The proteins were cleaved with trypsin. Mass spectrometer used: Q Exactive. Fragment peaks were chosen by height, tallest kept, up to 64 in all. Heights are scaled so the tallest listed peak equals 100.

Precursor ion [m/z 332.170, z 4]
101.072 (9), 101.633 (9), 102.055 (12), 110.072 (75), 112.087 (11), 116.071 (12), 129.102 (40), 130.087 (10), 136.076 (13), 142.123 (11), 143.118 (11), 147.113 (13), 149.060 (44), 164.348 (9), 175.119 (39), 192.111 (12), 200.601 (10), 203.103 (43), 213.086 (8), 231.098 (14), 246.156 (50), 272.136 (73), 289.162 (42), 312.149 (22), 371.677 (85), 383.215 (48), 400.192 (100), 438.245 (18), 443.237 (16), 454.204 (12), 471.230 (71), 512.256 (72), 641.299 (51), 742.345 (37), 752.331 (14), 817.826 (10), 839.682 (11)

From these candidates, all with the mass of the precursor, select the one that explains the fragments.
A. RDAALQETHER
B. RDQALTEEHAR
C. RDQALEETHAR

B

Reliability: 0.99
Matched peaks:
- 400.192: b3+
- 371.677: y6++
- 110.072: imm(H)
- 272.136: b2+
- 512.256: y4+
- 471.230: b4+
- 641.299: y5+
- 246.156: y2+
- 383.215: y3+
- 203.103: internal TE-CO
- 175.119: y1+
- 742.345: y6+
- 312.149: y5-H2O++
- 443.237: a4+
- 231.098: internal TE
- 102.055: imm(E)
- 192.111: y3++
- 454.204: b4-NH3+
- 112.087: imm(R-NH3)
- 200.601: b3++
- 101.072: imm(Q)
- 213.086: internal TE-H2O